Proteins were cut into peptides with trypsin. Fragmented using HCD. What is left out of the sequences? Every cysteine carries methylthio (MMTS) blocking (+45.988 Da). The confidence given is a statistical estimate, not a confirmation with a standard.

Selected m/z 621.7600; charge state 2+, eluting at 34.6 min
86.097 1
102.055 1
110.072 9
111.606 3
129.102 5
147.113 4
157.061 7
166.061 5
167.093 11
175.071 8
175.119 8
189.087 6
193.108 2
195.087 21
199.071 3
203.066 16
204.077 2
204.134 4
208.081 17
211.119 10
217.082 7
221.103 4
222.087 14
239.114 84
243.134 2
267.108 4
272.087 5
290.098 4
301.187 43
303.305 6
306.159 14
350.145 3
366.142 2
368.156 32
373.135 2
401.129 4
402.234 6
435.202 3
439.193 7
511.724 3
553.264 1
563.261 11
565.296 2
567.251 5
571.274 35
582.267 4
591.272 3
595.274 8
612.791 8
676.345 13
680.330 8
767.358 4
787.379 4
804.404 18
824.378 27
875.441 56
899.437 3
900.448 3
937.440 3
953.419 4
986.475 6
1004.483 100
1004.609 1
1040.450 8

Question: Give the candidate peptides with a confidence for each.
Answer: SDSEGSDYTPGK
Estimated confidence: 99%

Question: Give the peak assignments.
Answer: 102.06 = Imm-E; 129.10 = y_1-18; 147.11 = y_1; 175.07 = a_2; 203.07 = b_2; 204.13 = y_2; 272.09 = b_3-18; 290.10 = b_3; 301.19 = y_3; 401.13 = b_4-18; 402.23 = y_4; 511.72 = y_10-18^2; 565.30 = y_5; 680.33 = y_6; 767.36 = y_7; 824.38 = y_8; 953.42 = y_9; 1040.45 = y_10
Probable co-eluting peptide: THEAQIQEMR, 2+, precursor 621.80. Ions: 175.12 = y_1; 239.11 = b_2; 306.16 = y_2; 368.16 = b_3; 435.20 = y_3; 439.19 = b_4; 563.26 = y_4; 567.25 = b_5; 676.35 = y_5; 804.40 = y_6; 875.44 = y_7; 937.44 = b_8; 1004.48 = y_8